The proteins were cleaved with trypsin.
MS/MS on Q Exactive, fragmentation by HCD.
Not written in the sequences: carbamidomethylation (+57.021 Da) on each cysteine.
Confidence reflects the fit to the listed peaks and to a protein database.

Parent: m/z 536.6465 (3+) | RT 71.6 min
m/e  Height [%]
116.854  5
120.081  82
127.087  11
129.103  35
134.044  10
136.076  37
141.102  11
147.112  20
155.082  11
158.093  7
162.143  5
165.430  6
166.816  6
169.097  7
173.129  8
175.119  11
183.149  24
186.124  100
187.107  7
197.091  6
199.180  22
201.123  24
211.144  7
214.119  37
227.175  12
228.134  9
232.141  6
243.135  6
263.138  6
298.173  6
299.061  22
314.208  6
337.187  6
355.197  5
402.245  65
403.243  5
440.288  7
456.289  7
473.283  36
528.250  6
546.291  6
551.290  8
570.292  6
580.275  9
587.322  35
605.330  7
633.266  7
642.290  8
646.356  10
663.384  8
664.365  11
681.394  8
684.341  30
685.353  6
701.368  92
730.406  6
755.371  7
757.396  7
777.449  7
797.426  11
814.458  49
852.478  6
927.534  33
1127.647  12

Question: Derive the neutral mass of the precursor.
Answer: The calculation (m/z − 1.00728) × 3 returns 1606.918 Da.

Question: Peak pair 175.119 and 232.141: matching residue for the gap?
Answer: Taking the difference yields 57.022, in agreement with glycine (G), residue mass 57.021.

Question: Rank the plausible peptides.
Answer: NVGPISILINNAGLGR, probability 99%

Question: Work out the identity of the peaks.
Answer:
GP-CO internal: 127.087
GP internal: 155.082
y1-NH3: 158.093
IS-CO internal: 173.129
y1: 175.119
PI-CO internal: 183.149
a2: 186.124
b2-NH3: 197.091
IL-CO internal: 199.180
IS internal: 201.123
PI internal: 211.144
b2: 214.119
IL internal: 227.175
IN internal: 228.134
y2: 232.141
PIS internal: 298.173
ISI internal: 314.208
GPIS internal: 355.197
y4: 402.245
y5: 473.283
b6-NH3: 551.290
y6-NH3: 570.292
y6: 587.322
b7-H2O: 663.384
b7-NH3: 664.365
b7: 681.394
y7-NH3: 684.341
y7: 701.368
b8-NH3: 777.449
y8-NH3: 797.426
y8: 814.458
y9: 927.534
y11: 1127.647

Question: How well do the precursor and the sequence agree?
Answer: Using the theoretical m/z of 536.6458, one obtains an error of +1.4 ppm.

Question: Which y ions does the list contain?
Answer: y1, y2, y4, y5, y6, y7, y8, y9 and y11.